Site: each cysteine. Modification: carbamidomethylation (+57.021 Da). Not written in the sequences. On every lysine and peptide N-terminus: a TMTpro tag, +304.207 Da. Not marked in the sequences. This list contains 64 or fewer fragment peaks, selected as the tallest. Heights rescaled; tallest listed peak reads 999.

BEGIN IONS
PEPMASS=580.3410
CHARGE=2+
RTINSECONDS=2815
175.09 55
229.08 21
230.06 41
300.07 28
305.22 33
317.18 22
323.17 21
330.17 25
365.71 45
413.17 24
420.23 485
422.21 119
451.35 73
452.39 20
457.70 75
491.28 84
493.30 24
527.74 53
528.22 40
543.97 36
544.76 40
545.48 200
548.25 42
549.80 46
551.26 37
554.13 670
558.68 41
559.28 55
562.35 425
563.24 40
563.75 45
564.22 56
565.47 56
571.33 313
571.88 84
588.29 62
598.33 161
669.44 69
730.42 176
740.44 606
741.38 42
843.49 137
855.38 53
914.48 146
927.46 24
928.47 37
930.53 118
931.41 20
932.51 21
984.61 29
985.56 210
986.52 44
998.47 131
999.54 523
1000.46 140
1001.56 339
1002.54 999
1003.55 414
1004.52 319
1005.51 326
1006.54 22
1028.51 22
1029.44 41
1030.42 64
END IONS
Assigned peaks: y1 +R at 175.09, y3 +AA at 317.18, y6 +PAL at 598.33, y7 +A at 669.44, y8 +A at 740.44, b1 +D at 420.23, b2 +A at 491.28, b3 +A at 562.35, b5 +PA at 730.42, b6 +L at 843.49, b7 +A at 914.48, b8 +A at 985.56, y2-NH3 at 229.08, y4-NH3 at 413.17, p-H2O^2 at 571.33, b3 M+1 at 563.24, y8 M+1 at 741.38, b8 M+1 at 986.52
Peptide: DAAPALAAR (0.99)
Modified residues: only the fixed ones; Chemical formula: C44[13C]7H87N13[15N]2O15; Monoisotopic mass: 1158.6682 Da; Error: -0.6 ppm; Matched intensity: 35%; Backbone bonds with an ion: 7 of 8; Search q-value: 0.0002; Observed mass: 1158.667 Da; Order not shown by the fragments: P4-A5

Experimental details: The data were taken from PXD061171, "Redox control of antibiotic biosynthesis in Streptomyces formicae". Organism: Streptomyces formicae. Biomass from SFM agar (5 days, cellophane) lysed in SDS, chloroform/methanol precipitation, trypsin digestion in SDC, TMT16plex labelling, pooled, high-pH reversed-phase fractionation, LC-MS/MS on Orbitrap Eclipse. The sample: material: whole-cell biomass; medium: SFM agar; time: 5 days growth. Digestion: trypsin. Mass spectrometer: Orbitrap Eclipse. Fragmentation method: CID. Fragment masses are of low resolution, good to about 0.5 m/z.